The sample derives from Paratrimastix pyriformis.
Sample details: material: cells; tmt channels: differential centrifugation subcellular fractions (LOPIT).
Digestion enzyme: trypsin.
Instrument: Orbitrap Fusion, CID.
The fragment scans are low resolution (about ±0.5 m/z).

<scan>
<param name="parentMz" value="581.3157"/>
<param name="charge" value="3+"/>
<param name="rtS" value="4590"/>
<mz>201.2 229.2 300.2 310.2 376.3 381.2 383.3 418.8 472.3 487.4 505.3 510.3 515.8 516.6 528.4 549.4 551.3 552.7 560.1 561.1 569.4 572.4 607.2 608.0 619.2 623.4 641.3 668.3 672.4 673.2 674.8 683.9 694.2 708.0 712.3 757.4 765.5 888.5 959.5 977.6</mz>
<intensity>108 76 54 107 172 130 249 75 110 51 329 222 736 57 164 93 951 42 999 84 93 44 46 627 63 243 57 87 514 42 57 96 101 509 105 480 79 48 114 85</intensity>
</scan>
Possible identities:
1. EVVAEIAGHAPYEK(+229.16), 99%
Modifications: a TMT 6/10/11-plex tag on K14 | Molecular formula: C76[13C]4H125N18[15N]O24 | Calculated monoisotopic mass: 1740.9249 Da | Precursor error: +0.2 ppm | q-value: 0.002 | Source protein: 60S ribosomal protein L36 (PAPYR_3021, A0ABQ8UQQ6) | Protein positions: 34-47 | Species: Paratrimastix pyriformis | Precursor neutral mass: 1740.925 Da
Fragment matches: {"376.3": "y1", "505.3": "y2", "668.3": "y3", "765.5": "y4", "383.3": "y4++", "418.8": "y5++", "515.8": "y7++", "551.3": "y8++", "608.0": "y9++", "672.4": "y10++", "708.0": "y11++", "472.3": "y11+++", "757.4": "y12++", "229.2": "b2", "528.4": "b5", "641.3": "b6", "712.3": "b7", "977.6": "b10", "619.2": "b12++", "683.9": "b13++", "310.2": "b3-H2O", "381.2": "b4-H2O", "510.3": "b5-H2O", "623.4": "b6-H2O", "888.5": "b9-H2O", "959.5": "b10-H2O", "674.8": "b13-H2O++", "201.2": "a2", "300.2": "a3"}